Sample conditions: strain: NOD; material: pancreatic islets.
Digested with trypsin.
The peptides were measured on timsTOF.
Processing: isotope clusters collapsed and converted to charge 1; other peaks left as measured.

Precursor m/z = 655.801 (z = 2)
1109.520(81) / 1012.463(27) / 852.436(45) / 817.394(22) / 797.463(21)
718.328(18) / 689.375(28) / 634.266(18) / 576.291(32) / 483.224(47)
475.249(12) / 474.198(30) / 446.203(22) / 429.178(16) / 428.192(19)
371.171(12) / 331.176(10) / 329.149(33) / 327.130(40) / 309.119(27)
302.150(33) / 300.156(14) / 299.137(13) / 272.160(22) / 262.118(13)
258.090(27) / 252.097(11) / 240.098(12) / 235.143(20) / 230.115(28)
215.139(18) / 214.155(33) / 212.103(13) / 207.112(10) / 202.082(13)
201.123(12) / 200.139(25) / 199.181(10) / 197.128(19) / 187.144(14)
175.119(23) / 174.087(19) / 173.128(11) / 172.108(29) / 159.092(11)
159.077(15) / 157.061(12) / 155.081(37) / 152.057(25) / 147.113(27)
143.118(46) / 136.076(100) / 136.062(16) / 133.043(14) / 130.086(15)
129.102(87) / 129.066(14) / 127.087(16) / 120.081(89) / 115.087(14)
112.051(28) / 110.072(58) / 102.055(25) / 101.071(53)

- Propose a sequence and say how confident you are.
  NSPC(cam)YITGWGR 0.99

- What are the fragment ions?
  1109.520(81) y9 / 1012.463(27) y8 / 852.436(45) y7 / 817.394(22) ? / 797.463(21) ?
718.328(18) ? / 689.375(28) y6 / 634.266(18) ? / 576.291(32) y5 / 483.224(47) ?
475.249(12) y4 / 474.198(30) ? / 446.203(22) ? / 429.178(16) ? / 428.192(19) ?
371.171(12) ? / 331.176(10) ? / 329.149(33) ? / 327.130(40) ? / 309.119(27) ?
302.150(33) ? / 300.156(14) ? / 299.137(13) b3 / 272.160(22) ITG internal / 262.118(13) ?
258.090(27) ? / 252.097(11) ? / 240.098(12) ? / 235.143(20) ? / 230.115(28) ?
215.139(18) ? / 214.155(33) ? / 212.103(13) ? / 207.112(10) ? / 202.082(13) b2
201.123(12) ? / 200.139(25) ? / 199.181(10) ? / 197.128(19) ? / 187.144(14) ?
175.119(23) y1 / 174.087(19) a2 / 173.128(11) ? / 172.108(29) ? / 159.092(11) imm. W
159.077(15) ? / 157.061(12) ? / 155.081(37) ? / 152.057(25) ? / 147.113(27) ?
143.118(46) ? / 136.076(100) imm. Y / 136.062(16) ? / 133.043(14) imm. C(cam) / 130.086(15) ?
129.102(87) ? / 129.066(14) ? / 127.087(16) ? / 120.081(89) ? / 115.087(14) ?
112.051(28) ? / 110.072(58) ? / 102.055(25) ? / 101.071(53) ?

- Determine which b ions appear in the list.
  b2 and b3.

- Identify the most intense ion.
  The ion imm. Y accounts for m/z 136.076: the immonium ion of tyrosine.

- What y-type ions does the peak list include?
  y1, y4, y5, y6, y7, y8 and y9.